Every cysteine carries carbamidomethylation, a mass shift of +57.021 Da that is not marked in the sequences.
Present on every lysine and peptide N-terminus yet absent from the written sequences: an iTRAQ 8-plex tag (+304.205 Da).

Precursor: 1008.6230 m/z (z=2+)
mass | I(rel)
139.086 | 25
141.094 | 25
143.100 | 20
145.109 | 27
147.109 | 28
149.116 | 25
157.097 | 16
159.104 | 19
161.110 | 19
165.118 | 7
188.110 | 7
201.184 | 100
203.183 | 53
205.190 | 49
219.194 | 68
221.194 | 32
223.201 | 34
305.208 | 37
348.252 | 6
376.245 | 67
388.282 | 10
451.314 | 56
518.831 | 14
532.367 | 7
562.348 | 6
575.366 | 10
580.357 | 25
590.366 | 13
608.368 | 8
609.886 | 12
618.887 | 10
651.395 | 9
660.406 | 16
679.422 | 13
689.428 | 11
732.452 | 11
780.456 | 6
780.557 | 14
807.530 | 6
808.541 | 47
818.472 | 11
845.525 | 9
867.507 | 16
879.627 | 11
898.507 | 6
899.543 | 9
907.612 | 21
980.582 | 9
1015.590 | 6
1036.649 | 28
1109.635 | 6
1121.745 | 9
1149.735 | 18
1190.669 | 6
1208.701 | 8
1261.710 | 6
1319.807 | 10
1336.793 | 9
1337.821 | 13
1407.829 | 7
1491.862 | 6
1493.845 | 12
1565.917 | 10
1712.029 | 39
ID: AKVELSTVEK
Chance of being right: 0.99
Calculated mass: 2015.2395 Da | Intensity explained: 39% | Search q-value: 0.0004 | Measured neutral mass: 2015.231 Da | Order taken from the database: none
Peaks accounted for: 451.31 y(1); 580.36 y(2); 679.42 y(3); 867.51 y(5); 980.58 y(6); 1109.64 y(7); 1208.70 y(8); 376.25 b(1); 808.54 b(2); 907.61 b(3); 1036.65 b(4); 1149.74 b(5); 575.37 b(5)^2+; 618.89 b(6)^2+; 1337.82 b(7); 1565.92 b(9); 562.35 y(2)-H2O; 1190.67 y(8)-H2O; 609.89 b(6)-H2O^2+; 1319.81 b(7)-H2O; 660.41 b(7)-H2O^2+; 348.25 a(1); 780.56 a(2); 879.63 a(3); 1121.75 a(5); 305.21 whole tag

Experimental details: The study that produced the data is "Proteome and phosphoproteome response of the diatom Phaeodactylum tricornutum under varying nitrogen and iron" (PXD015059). organism=Phaeodactylum tricornutum. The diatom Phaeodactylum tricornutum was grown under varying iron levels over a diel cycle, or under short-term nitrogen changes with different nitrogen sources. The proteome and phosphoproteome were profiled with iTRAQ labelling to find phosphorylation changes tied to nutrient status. Experimental condition: material: cells. Proteins were proteolysed with trypsin. For these measurements the instrument was LTQ Orbitrap Velos.